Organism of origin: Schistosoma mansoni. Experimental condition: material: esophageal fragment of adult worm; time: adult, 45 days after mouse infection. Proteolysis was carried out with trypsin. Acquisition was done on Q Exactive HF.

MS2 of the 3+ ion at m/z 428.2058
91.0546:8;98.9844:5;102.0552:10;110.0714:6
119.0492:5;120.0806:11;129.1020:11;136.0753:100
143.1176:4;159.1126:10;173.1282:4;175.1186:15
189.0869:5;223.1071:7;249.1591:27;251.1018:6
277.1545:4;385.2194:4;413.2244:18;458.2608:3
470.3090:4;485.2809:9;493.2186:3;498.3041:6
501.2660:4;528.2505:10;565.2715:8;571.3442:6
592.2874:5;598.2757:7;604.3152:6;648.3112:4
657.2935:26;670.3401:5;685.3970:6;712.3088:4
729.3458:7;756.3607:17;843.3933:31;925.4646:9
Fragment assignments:
m/z 102.0552: imm. E
m/z 110.0714: imm. H
m/z 136.0753: imm. Y
m/z 175.1186: y(1)
m/z 223.1071: int. YS-CO
m/z 249.1591: a(2)
m/z 251.1018: int. YS
m/z 277.1545: b(2)
m/z 413.2244: y(3)
m/z 528.2505: y(4)
m/z 657.2935: y(5)
m/z 756.3607: y(6)
m/z 843.3933: y(7)
Proposed peptide: YLYSVEDHTR (firm)
Mods: none; Monoisotopic mass: 1281.5990 Da; Neutral mass: 1281.596 Da
Likely co-fragmented peptide: VGSIPVHVAC[+57.0215]SR (3+), giving y(4) 493.2186, y(5) 592.2874, y(6) 729.3458, y(8) 925.4646